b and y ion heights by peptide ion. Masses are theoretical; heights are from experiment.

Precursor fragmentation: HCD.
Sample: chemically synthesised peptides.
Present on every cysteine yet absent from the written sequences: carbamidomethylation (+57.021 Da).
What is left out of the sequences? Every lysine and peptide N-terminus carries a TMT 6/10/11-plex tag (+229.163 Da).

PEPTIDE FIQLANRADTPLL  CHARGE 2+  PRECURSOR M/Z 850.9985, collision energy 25
245.186 2 y_2
342.239 24 y_3
377.239 22 b_1
443.286 9 y_4
490.323 15 b_2
536.827 6 b_7²⁺
572.345 4 b_8²⁺
618.381 12 b_3
629.859 100 b_9²⁺
662.883 3 y_12²⁺
680.383 31 b_10²⁺
728.909 4 b_11²⁺
731.465 8 b_4
785.452 57 y_7
802.502 5 b_5
899.495 3 y_8
916.545 2 b_6
970.532 5 y_9
1083.616 5 y_10
1211.674 7 y_11
1258.711 4 b_9
1324.758 7 y_12
1359.758 7 b_10

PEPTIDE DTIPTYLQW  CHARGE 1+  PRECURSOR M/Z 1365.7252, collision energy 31
333.156 4 y_2
345.197 11 b_1
446.240 62 y_3
559.329 100 b_3
656.382 6 b_4
757.429 23 b_5
807.404 17 y_6
920.488 43 y_7
1033.577 37 b_7
1161.635 20 b_8

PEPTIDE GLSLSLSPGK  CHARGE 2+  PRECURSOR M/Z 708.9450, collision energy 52
287.192 100 b_1
376.276 23 y_1
400.276 62 b_2
433.297 14 y_2
487.308 89 b_3
530.350 40 y_3
600.392 36 b_4
617.382 12 y_4
687.424 34 b_5
730.466 1 y_5
800.508 3 b_6
817.498 2 y_6
887.540 2 b_7

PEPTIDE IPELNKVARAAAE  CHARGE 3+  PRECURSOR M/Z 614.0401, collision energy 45
148.060 16 y_1
219.098 11 y_2
343.254 100 b_1
440.307 2 b_2
517.273 6 y_5
522.822 2 y_8²⁺
569.350 33 b_3
577.371 22 b_6²⁺
579.843 4 y_9²⁺
588.310 10 y_6
626.905 10 b_7²⁺
636.385 12 y_10²⁺
662.424 7 b_8²⁺
682.434 6 b_4
687.378 8 y_7
700.907 3 y_11²⁺
749.433 46 y_12²⁺
796.477 3 b_5
1044.636 1 y_8
1158.679 2 y_9
1271.763 3 y_10
1400.806 1 y_11
1497.859 2 y_12

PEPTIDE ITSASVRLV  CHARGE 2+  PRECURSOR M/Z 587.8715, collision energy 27
231.170 14 y_2
343.254 63 b_1
444.302 13 b_2
472.790 100 b_7²⁺
529.332 40 b_8²⁺
573.372 11 y_5
602.371 16 b_4
689.403 17 b_5
731.441 19 y_7
788.472 16 b_6
832.489 59 y_8

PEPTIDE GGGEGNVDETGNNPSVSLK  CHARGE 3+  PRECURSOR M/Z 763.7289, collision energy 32
376.276 62 y_1
430.276 19 y_6²⁺
489.360 31 y_2
530.277 12 b_4
576.392 100 y_3
587.299 6 b_5
675.460 31 y_4
701.342 50 b_6
762.492 25 y_5
800.410 38 b_7
859.545 81 y_6
915.437 38 b_8
973.588 6 y_7
1044.479 31 b_9
1145.527 12 b_10
1202.549 6 b_11
1316.592 12 b_12
1430.635 12 b_13

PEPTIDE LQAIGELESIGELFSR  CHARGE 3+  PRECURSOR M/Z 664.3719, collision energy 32
175.119 6 y_1
262.151 6 y_2
343.254 3 b_1
409.219 14 y_3
471.313 7 b_2
522.303 15 y_4
542.350 29 b_3
640.330 2 y_11²⁺
651.346 16 y_5
655.434 37 b_4
708.367 100 y_6
712.456 22 b_5
821.452 19 y_7
841.498 95 b_6
908.484 40 y_8
954.582 21 b_7
1037.526 26 y_9
1083.625 13 b_8
1150.610 4 y_10
1170.657 8 b_9
1336.674 4 y_12

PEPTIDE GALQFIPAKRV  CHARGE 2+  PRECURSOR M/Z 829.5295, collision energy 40
274.187 7 y_2
287.192 46 b_1
358.229 100 b_2
400.271 4 y_5²⁺
456.813 2 y_6²⁺
471.313 62 b_3
599.371 95 b_4
631.445 3 y_3
650.919 2 y_9²⁺
692.939 9 b_9²⁺
746.440 75 b_5
770.990 7 b_10²⁺
799.535 57 y_5
859.524 43 b_6
912.619 15 y_6
1027.614 2 b_8
1059.688 20 y_7
1187.746 16 y_8
1300.830 10 y_9
1371.867 5 y_10
1384.872 7 b_9